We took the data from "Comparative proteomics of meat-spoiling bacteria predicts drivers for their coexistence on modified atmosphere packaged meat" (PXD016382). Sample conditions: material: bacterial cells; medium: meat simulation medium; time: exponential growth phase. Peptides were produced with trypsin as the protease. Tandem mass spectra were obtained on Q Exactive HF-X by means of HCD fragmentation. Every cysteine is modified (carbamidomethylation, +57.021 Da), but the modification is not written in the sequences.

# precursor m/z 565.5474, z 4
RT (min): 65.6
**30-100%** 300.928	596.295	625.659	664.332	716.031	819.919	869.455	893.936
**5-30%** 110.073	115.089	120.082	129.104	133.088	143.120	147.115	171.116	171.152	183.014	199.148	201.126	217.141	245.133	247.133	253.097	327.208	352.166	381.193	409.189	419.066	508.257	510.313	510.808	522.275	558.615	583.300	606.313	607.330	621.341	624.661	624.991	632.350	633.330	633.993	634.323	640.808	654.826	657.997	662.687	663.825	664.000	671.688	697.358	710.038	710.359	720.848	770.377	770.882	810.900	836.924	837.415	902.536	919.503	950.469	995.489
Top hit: LGVDHVVVNPGLVYGLDNILD and a calcium ion in place of two protons (+37.947 Da), position not fixed by the fragments (low)
Precursor neutral mass: 2258.160 Da
Identified fragments: 110.073 imm. H, 143.120 a2, 171.116 b2, 247.133 y2, 522.275 b5, 621.341 b6, 950.469 b18(2+), 995.489 y18(2+)